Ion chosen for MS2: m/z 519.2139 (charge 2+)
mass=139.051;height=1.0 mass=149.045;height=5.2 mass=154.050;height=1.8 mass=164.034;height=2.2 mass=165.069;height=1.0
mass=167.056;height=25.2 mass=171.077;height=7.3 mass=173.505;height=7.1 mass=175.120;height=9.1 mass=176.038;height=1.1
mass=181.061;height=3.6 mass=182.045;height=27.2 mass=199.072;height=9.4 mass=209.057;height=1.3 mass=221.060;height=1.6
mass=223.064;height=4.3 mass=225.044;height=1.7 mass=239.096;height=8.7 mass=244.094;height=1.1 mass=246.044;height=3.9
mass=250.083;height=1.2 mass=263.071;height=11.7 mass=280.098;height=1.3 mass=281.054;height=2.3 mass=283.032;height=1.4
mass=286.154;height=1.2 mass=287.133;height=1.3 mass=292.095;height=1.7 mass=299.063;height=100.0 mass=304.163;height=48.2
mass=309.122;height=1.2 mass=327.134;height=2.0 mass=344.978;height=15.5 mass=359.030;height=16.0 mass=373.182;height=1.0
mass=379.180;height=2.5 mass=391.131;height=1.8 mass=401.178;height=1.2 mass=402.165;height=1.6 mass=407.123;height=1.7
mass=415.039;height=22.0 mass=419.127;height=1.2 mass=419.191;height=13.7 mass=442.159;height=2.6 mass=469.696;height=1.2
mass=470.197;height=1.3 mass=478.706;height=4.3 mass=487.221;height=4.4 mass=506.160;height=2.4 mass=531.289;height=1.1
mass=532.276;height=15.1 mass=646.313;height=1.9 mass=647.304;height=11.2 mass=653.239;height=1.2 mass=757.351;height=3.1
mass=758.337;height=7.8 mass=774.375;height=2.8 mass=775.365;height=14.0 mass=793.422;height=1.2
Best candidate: DM(+15.99)QDLN(+0.98)ER
Confidence: confident, 99%
Elemental formula: C39H64N12O19S; Theoretical neutral mass: 1036.4131 Da; Error: +0.1 ppm; Backbone bonds with an ion: 6 of 7; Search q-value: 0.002; Measured neutral mass: 1036.413 Da
What each peak is:
ion	m/z
y1	175.120
y2	304.163
y3	419.191
y4	532.276
y5	647.304
y6	775.365
b2	263.071
b3	391.131
b4	506.160
y2-H2O	286.154
y3-H2O	401.178
y3-NH3	402.165
y6-H2O	757.351
y6-NH3	758.337
y6-H2O 2+	379.180
b2-CH4SO	199.072
b3-CH4SO	327.134
b4-CH4SO	442.159
prec-CH4SO 2+	487.221

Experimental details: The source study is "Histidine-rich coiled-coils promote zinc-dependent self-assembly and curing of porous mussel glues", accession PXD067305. Sample species: Mytilus edulis. Enzymatic digestion was performed using trypsin. Which instrument? Orbitrap Fusion.